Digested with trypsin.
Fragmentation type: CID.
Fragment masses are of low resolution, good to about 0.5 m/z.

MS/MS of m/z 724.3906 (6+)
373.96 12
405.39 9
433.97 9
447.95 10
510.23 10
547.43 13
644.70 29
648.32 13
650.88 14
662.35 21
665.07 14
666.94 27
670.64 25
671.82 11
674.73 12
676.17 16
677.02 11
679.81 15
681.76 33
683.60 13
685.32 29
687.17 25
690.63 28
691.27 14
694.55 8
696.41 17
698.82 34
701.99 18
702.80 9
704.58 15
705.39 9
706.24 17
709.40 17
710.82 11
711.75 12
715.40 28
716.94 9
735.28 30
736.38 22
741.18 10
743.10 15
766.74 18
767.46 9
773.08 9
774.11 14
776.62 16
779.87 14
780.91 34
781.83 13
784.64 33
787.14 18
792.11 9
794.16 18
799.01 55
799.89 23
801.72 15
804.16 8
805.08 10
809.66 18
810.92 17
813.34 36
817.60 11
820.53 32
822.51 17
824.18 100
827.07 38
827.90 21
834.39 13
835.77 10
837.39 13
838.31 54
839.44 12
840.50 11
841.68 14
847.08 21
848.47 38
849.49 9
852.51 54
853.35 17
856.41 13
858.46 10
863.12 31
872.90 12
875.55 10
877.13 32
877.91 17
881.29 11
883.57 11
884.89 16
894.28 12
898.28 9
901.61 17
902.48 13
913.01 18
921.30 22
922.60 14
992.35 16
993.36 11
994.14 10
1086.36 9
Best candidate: unknown